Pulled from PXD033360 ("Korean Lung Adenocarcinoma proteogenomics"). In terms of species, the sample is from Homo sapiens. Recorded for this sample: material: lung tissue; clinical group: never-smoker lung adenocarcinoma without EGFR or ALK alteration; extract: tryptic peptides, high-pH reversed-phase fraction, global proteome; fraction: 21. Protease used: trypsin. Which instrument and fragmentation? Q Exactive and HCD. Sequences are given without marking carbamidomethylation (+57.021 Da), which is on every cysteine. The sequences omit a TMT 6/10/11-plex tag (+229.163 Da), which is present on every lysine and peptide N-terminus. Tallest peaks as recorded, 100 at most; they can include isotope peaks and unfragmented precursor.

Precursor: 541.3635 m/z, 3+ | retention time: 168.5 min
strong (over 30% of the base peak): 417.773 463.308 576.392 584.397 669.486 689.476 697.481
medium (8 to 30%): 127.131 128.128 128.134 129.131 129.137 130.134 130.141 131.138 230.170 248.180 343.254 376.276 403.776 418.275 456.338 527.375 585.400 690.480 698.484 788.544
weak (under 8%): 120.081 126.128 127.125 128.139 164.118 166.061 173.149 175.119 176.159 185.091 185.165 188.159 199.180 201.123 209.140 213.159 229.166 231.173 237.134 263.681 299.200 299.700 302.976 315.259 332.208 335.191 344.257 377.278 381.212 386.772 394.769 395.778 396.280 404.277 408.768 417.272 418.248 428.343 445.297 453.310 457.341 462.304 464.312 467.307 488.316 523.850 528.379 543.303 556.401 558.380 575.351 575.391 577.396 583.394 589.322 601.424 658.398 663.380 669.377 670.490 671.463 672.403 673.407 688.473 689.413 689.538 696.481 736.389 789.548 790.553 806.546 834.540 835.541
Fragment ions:
- 126.128: reporter ion
- 127.125: reporter ion
- 127.131: reporter ion
- 128.128: reporter ion
- 128.134: reporter ion
- 128.139: reporter ion
- 129.131: reporter ion
- 129.137: reporter ion
- 130.134: reporter ion
- 130.141: reporter ion
- 131.138: reporter ion
- 185.165: int(VL-CO)
- 201.123: int(LS)
- 209.140: int(HV-CO)
- 213.159: int(VL)
- 230.170: cleaved tag
- 231.173: cleaved tag M+1
- 237.134: int(HV)
- 315.259: a1
- 343.254: b1
- 344.257: b1 M+1
- 376.276: y1
- 377.278: y1 M+1
- 408.768: b6-H2O(2+)
- 417.773: b6(2+)
- 418.275: b6(2+) M+1
- 428.343: a2
- 445.297: y2-H2O
- 456.338: b2
- 457.341: b2 M+1
- 463.308: y2
- 464.312: y2 M+1
- 467.307: b7(2+)
- 523.850: b8(2+)
- 527.375: b3
- 528.379: b3 M+1
- 556.401: a4
- 558.380: y3-H2O
- 576.392: y3
- 577.396: y3 M+1
- 584.397: b4
- 585.400: b4 M+1
- 669.486: a5
- 670.490: a5 M+1
- 671.463: y4-H2O
- 689.476: y4
- 690.480: y4 M+1
- 697.481: b5
- 698.484: b5 M+1
- 788.544: y5
- 789.548: y5 M+1
- 790.553: y5 M+2
- 806.546: a6
- 834.540: b6
- 835.541: b6 M+1
Possible sequences:
1. LLAGLHVLLSK (confidence 99%)
Modifications: only the fixed ones | Molecular formula: C71[13C]8H138N16[15N]2O17 | Monoisotopic mass: 1621.0696 Da | Precursor error: -0.6 ppm | Matched intensity: 88% | Bond coverage: 10 of 10 | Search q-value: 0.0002 | Protein match: E3 ubiquitin-protein ligase UBR2 (UBR2, Q8IWV8) | Protein positions: 617-627 | Order taken from the database: none